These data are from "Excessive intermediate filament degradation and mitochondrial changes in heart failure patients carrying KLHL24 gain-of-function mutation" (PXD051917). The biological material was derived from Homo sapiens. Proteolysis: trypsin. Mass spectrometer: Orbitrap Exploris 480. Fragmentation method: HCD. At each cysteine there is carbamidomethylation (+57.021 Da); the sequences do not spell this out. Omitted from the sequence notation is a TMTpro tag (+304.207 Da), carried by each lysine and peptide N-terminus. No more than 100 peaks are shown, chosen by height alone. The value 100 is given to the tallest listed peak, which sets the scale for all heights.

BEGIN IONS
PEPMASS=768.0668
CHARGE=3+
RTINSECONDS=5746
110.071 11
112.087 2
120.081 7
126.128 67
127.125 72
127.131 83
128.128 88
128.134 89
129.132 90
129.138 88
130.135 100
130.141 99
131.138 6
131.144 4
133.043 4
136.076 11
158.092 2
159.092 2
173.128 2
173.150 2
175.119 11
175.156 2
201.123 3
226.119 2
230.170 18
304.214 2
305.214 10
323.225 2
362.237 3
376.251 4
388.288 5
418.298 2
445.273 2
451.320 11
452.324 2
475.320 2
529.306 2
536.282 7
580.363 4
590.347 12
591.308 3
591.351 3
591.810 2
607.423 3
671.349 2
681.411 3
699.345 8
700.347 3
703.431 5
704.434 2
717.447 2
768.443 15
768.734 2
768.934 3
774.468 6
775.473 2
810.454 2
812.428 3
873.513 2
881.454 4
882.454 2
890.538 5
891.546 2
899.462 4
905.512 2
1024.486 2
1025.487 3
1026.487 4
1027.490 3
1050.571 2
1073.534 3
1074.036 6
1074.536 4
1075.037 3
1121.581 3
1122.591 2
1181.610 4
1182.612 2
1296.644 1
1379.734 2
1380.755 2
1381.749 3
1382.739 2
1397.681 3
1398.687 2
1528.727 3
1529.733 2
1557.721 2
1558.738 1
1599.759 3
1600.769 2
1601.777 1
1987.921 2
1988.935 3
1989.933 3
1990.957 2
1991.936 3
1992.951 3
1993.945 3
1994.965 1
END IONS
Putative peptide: GLDIAMTDMCPGEKR
Assignment confidence: 99%
Alternative assignments: -
Theoretical neutral mass: 2301.1776 Da; Cleavages seen: 12 of 14; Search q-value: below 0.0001; Protein match: Peptidyl-prolyl cis-trans isomerase FKBP7 (FKBP7, Q9Y680); Organism: Homo sapiens; Precursor neutral mass: 2301.179 Da; Residues the ladder does not order: P11-E13
Fragment annotation:
y1 175.119
y2 607.423
y2++ 304.214
y5 890.538
y6 1050.571
y7 1181.610
y7++ 591.308
y8 1296.644
y9 1397.681
y9++ 699.345
y10 1528.727
y11 1599.759
b1 362.237
b2 475.320
b3 590.347
b4 703.431
b5 774.468
b6 905.512
b8 1121.581
y1-NH3 158.092
y4-H2O 775.473
y5-NH3 873.513
imm(R-NH3) 112.087
imm(C(cam)) 133.043
tag ion 305.214
reporter ion 126.128
reporter ion 127.125
reporter ion 127.131
reporter ion 128.128
reporter ion 128.134
reporter ion 129.132
reporter ion 129.138
reporter ion 130.135
reporter ion 130.141
reporter ion 131.138
reporter ion 131.144
b3 iso1 591.351
y7++ iso1 591.810
b4 iso1 704.434
y5 iso1 891.546
b8 iso1 1122.591
y7 iso1 1182.612
y9 iso1 1398.687
y10 iso1 1529.733
y11 iso1 1600.769
y11 iso2 1601.777